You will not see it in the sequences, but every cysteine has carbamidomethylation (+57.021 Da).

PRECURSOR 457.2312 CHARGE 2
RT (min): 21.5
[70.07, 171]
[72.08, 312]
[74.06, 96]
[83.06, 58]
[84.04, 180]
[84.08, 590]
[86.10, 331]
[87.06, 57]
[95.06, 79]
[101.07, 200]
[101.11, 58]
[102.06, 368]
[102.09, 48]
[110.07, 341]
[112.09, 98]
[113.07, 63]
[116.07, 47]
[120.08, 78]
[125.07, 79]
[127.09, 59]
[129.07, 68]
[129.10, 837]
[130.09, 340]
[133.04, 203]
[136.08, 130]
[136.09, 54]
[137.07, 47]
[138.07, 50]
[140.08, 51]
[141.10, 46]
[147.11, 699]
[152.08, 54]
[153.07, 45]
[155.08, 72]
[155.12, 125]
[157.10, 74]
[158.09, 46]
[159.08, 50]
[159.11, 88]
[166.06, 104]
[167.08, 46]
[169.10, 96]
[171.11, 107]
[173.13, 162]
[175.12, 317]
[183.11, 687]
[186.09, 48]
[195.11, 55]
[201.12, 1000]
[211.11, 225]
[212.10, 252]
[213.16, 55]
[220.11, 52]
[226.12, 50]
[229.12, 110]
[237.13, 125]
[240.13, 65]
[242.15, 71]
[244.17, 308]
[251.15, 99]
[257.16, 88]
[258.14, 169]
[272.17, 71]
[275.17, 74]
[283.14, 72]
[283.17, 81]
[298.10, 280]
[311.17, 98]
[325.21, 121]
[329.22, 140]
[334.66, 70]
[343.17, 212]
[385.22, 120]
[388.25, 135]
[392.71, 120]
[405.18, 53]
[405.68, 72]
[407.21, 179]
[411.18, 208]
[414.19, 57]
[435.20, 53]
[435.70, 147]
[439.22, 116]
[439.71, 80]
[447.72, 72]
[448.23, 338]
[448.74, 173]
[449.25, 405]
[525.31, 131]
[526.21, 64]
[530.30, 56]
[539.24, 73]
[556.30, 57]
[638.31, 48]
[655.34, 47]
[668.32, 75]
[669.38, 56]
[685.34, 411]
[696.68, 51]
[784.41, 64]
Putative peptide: [Acetyl]-SVCHLQK 0.85 or another sequence or form 0.15
Modifications: acetylation on the N-terminus; Elemental formula: C38H64N12O12S; Monoisotopic mass: 912.4487 Da; Mass error: -1.0 ppm; Share of listed intensity explained: 50%; Cleavages seen: 6 of 6; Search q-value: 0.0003; Source protein: Annexin A2 (Anxa2, P07356); Species: Mus musculus; Residues whose order the peaks leave open: none
Fragment assignments: 147.11: y_1, 275.17: y_2, 388.25: y_3, 525.31: y_4, 685.34: y_5, 343.17: y_5 2+, 784.41: y_6, 392.71: y_6 2+, 229.12: b_2, 526.21: b_4, 129.10: y_1-H2O, 130.09: y_1-NH3, 257.16: y_2-H2O, 258.14: y_2-NH3, 668.32: y_5-NH3, 334.66: y_5-NH3 2+, 211.11: b_2-H2O, 102.06: a_1, 201.12: a_2, 411.18: internal CHL, 539.24: internal CHLQ, 72.08: imm V, 84.04: imm Q-NH3, 84.08: imm K-NH3, 86.10: imm L/I, 101.07: imm Q, 101.11: imm K, 110.07: imm H, 133.04: imm C(cam)

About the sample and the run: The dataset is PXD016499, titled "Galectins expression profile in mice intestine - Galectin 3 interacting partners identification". The sample derives from Mus musculus. The sample: strain: C57BL/6; material: jejunum enterocytes. Proteins were proteolysed with trypsin. Fragment ions were generated by HCD.